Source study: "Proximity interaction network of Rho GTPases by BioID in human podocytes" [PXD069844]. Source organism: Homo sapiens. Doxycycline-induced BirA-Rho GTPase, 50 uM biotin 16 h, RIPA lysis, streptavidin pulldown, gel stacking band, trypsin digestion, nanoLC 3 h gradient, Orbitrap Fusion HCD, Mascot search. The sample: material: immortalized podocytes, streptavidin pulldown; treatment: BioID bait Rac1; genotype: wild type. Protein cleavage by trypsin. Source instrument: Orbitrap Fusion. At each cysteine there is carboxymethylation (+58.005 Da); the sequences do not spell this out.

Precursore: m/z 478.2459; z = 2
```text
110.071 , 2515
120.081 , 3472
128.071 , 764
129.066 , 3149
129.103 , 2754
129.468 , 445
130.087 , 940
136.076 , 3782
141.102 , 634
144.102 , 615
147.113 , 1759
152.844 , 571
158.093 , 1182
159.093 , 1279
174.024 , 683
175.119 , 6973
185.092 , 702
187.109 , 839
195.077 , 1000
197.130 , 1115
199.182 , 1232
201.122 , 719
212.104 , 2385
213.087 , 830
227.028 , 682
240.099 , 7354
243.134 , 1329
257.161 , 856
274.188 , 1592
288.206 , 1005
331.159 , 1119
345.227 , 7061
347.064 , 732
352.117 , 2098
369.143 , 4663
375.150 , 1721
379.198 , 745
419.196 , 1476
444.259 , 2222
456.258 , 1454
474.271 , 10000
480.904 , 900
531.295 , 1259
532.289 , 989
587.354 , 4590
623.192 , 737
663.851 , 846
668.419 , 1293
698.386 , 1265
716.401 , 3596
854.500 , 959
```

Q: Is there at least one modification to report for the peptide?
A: Yes. Reportable: cyclisation to pyroglutamate on the N-terminus.

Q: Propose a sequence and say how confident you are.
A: (pyro)-QQELEAVR (0.99)

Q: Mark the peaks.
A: y1 = 175.119 | y2 = 274.188 | y3 = 345.227 | y4 = 474.271 | y5 = 587.354 | y6 = 716.401 | b2 = 240.099 | b3 = 369.143 | y1-17 = 158.093 | y2-17 = 257.161 | y4-18 = 456.258 | y6-18 = 698.386 | b3-17 = 352.117 | a2 = 212.104 | internal EL = 243.134

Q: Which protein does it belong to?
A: Switch-associated protein 70 (SWAP70, Q9UH65), residues 352 to 359.

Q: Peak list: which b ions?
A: b2 and b3.

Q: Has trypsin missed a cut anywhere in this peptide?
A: Zero missed sites.